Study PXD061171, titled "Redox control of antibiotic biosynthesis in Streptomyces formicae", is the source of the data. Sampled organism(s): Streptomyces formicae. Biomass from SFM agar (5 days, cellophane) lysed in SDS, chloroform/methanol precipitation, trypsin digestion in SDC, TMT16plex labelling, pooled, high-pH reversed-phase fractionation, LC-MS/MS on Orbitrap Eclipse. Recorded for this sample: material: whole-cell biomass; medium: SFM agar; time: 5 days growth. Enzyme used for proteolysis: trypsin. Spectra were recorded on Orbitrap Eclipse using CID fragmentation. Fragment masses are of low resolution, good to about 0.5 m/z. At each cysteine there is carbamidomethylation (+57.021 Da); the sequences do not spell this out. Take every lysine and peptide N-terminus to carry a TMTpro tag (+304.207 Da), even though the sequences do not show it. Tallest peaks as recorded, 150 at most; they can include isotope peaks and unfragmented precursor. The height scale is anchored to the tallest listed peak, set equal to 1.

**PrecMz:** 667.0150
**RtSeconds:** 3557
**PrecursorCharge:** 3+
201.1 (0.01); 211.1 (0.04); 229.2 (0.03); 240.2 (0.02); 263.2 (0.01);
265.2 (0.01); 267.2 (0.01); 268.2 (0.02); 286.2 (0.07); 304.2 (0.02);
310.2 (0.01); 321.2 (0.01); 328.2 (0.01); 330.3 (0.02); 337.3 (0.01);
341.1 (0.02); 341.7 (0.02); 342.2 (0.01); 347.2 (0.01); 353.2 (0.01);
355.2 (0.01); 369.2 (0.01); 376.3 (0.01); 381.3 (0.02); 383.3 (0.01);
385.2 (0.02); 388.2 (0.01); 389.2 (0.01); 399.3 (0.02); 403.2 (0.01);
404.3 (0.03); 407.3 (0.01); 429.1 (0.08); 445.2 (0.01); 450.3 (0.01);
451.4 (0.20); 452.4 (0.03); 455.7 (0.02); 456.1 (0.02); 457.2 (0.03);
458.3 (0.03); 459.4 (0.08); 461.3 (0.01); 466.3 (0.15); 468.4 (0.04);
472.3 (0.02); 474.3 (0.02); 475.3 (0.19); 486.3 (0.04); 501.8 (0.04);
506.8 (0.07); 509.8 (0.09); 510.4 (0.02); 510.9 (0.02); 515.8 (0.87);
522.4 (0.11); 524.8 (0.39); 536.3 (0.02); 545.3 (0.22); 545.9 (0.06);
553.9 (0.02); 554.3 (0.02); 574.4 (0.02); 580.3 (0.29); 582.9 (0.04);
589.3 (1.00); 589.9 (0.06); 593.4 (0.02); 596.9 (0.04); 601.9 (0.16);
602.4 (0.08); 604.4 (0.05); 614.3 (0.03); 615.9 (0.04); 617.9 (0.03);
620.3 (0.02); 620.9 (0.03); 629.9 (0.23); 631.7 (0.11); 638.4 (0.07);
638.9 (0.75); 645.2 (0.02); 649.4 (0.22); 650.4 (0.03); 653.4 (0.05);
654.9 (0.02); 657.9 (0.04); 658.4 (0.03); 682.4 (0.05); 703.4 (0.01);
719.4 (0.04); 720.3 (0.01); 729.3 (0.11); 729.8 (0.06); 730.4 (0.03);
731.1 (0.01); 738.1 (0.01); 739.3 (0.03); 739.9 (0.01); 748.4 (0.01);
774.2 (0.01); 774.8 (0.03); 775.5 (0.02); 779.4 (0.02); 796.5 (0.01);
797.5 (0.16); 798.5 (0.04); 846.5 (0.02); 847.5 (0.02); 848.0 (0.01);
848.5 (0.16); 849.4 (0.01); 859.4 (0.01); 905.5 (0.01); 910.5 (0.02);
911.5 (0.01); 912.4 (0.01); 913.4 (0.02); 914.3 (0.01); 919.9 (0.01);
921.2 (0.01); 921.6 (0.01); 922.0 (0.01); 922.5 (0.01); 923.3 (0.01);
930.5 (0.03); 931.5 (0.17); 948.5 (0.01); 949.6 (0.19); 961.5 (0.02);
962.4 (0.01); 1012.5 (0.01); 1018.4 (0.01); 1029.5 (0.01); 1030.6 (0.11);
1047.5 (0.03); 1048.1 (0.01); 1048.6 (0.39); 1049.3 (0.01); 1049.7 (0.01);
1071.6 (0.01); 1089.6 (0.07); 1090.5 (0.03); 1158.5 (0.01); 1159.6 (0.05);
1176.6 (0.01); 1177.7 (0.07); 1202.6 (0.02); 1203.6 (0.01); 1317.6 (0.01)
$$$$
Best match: VTDPEDGAIDCAK
Reliability: 0.90
Other possibilities: nothing close
Modifications: only the fixed ones; Monoisotopic mass: 1998.0225 Da; Bond coverage: 9 of 12; From protein: Cytochrome (KY5_6931, A0A291QJP6); Protein positions: 611-623; Organism: Streptomyces formicae; Neutral mass: 1998.023 Da; Stretches of unproven order: T2-D3, P4-E5, D6-G7
Annotated peaks:
404.3 b1
451.4 y1
452.4 y1 isotope
509.8 b7 2+
522.4 y2
545.3 b8 2+
601.9 b9 2+
620.3 b3
682.4 y3
797.5 y4
846.5 b5
910.5 y5
911.5 y5 isotope
1089.6 b8
1090.5 b8 isotope
1202.6 b9
1203.6 b9 isotope